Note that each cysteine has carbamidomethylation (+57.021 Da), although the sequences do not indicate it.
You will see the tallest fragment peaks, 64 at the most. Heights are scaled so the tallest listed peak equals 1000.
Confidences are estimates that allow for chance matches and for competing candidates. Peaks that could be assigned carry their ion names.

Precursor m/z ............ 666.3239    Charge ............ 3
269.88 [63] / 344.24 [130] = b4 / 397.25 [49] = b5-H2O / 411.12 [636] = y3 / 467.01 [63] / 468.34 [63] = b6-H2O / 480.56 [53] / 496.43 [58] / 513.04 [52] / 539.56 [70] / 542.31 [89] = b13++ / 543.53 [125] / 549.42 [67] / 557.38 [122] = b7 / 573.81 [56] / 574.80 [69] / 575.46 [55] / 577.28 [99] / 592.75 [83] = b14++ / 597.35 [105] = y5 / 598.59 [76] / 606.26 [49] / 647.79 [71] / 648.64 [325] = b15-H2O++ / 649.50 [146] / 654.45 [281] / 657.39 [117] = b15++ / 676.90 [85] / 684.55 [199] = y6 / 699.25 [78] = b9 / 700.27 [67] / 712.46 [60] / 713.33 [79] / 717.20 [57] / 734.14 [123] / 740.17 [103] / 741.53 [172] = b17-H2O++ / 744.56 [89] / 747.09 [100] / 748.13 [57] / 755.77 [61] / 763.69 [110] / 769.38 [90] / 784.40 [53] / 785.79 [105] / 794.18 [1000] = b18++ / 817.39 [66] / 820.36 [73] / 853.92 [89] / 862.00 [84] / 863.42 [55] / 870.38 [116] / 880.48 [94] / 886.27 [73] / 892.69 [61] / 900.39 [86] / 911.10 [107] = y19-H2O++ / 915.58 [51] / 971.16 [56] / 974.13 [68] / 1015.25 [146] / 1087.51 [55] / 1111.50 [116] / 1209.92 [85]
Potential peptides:
  SANAAAAAAAVLTTESVSS[Phospho]PK 70%
  SANAAAAAAAVLTTESVS[Phospho]SPK 10%
  SANAAAAAAAVLTTES[Phospho]VSSPK 5%

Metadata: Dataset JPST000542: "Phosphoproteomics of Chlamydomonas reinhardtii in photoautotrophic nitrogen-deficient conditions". Experimental condition: organism: Chlamydomonas reinhardtii; material: cells; genotype: tar1-1 mutant; medium: photoautotrophic, nitrogen-deficient, air with 5% CO2. The enzyme used for digestion was trypsin. What were the spectra measured on? LTQ Orbitrap. Low-resolution MS/MS; allow 0.5 m/z on fragment masses.